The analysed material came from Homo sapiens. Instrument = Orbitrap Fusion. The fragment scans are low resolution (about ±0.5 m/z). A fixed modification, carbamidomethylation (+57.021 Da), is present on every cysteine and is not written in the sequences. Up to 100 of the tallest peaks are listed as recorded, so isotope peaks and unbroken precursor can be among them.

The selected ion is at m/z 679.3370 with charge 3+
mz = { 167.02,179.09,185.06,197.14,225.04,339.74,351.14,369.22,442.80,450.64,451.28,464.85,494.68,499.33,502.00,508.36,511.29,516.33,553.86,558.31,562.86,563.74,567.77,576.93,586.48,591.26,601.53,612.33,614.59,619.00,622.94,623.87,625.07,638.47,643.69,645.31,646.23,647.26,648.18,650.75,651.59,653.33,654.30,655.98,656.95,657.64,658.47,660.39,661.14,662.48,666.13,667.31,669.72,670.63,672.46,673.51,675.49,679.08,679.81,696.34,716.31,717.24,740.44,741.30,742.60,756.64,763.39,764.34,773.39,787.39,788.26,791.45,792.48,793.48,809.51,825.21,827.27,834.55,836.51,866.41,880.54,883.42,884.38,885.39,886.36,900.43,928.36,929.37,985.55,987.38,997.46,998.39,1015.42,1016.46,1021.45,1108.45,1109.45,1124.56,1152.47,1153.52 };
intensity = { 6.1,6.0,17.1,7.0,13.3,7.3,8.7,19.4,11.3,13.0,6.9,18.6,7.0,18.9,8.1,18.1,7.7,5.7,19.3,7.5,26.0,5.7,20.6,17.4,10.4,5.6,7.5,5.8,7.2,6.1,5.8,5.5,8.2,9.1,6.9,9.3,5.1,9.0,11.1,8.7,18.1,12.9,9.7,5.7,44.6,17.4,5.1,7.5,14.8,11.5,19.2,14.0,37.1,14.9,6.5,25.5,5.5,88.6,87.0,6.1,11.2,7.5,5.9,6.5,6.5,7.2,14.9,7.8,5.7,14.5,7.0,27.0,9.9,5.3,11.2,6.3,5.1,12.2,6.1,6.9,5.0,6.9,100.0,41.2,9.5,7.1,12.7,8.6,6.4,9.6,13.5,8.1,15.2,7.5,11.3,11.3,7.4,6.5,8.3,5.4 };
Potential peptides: {"R(+10)AESHSLHSHPAAFEPSR(+10)": 0.99}
Formula: C74[13C]12H130N22[15N]8O27 | Mass error: +0.2 ppm | Explained intensity: 42% | Bonds covered: 10 of 17 | From protein: Genetic suppressor element 1 (GSE1, Q14687)
Peak annotations: 884.38 is y8+, 885.39 is y8+ 13C, 791.45 is b7+, 673.51 is prec-H2O+++, 567.77 is b10-H2O++, 369.22 is y3+, 499.33 is b9-H2O++, 464.85 is b8++ or b13+++, 508.36 is b9++, 576.93 is b10++, 185.06 is y1+, 1015.42 is b9+, 763.39 is a7+, 787.39 is y7+, 997.46 is b9-H2O+, 928.36 is b8+, 834.55 is b15++, 1021.45 is y9+, 1108.45 is y10+, 442.80 is y8++, 716.31 is y6+, 792.48 is b7+ 13C, 645.31 is y5+, 351.14 is y3-H2O+, 929.37 is b8+ 13C, 1152.47 is b10+, 998.39 is b9-H2O+ 13C, 511.29 is y9++, 1016.46 is b9+ 13C, 1109.45 is y10+ 13C, 788.26 is y7+ 13C, 866.41 is y8-H2O+, 696.34 is b13++, 773.39 is b7-H2O+, 591.26 is b5+, 1153.52 is b10+ 13C, 646.23 is y5+ 13C